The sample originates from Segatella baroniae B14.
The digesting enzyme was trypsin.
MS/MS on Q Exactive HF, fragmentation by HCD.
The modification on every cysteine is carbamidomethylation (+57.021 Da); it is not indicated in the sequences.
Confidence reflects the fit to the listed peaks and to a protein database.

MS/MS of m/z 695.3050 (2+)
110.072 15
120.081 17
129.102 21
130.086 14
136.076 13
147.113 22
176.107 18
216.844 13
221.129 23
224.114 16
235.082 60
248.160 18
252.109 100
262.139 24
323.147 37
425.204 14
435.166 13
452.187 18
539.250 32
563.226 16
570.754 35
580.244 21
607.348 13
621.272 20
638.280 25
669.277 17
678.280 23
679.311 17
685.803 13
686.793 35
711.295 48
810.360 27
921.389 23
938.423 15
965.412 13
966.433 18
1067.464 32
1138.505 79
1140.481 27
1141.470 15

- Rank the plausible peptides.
  NHAEQVGDNYDK
Assignment confidence: 0.99

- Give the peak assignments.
  110.072 = imm H, 129.102 = y1-H2O, 130.086 = y1-NH3, 136.076 = imm Y, 147.113 = y1, 224.114 = a2, 235.082 = b2-NH3, 252.109 = b2, 262.139 = y2, 323.147 = b3, 425.204 = y3, 435.166 = b4-NH3, 452.187 = b4, 539.250 = y4, 563.226 = b5-NH3, 580.244 = b5, 638.280 = y11^2, 679.311 = b6, 686.793 = prec-NH3^2, 711.295 = y6, 810.360 = y7, 921.389 = y8-NH3, 938.423 = y8, 965.412 = b9, 1067.464 = y9, 1138.505 = y10

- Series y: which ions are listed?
  y1, y2, y3, y4, y6, y7, y8, y9, y10 and y11.

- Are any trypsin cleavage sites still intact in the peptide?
  Count: 0.

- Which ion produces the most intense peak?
  m/z 252.109 is assigned as b2, that is, the first 2 residues (NH), charge 1+.